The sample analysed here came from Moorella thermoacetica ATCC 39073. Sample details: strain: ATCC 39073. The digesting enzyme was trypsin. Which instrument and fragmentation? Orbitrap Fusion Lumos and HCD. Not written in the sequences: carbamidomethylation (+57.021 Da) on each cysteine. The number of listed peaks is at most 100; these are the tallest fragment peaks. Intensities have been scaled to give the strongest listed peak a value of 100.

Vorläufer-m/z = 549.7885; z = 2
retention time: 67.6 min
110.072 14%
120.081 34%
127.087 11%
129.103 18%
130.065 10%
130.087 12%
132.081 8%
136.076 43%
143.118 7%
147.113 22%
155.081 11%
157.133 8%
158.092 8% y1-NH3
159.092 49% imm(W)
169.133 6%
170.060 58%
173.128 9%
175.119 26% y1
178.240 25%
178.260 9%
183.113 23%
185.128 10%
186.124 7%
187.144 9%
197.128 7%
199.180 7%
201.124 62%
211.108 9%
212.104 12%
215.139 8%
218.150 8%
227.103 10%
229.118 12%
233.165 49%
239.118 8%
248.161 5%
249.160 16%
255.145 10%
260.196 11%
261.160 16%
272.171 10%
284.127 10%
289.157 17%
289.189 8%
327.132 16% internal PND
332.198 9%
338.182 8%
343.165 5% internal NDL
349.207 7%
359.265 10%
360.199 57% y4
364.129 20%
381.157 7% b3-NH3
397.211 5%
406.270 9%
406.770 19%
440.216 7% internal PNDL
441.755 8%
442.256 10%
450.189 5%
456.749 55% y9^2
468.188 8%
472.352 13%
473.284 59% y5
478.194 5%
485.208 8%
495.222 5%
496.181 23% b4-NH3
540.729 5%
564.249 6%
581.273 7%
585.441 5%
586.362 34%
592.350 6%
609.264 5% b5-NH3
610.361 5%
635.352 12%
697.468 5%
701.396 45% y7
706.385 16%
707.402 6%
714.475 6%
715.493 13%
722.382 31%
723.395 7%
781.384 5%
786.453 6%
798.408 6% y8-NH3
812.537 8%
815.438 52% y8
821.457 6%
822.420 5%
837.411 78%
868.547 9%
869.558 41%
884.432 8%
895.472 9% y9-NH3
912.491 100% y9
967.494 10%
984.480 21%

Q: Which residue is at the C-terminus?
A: Arginine, written R.

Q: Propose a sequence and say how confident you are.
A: WPNDLLAGGR, 99%

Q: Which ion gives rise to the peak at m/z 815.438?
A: The peak at m/z 815.438 is y8: the last 8 residues (NDLLAGGR), charge 1+.

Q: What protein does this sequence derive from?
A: Bifunctional ligase/repressor BirA (birA, Q2RM58), residues 180 to 189 (shared; other genes: 1).

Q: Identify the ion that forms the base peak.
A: The peak at m/z 912.491 is y9: the last 9 residues (PNDLLAGGR), charge 1+.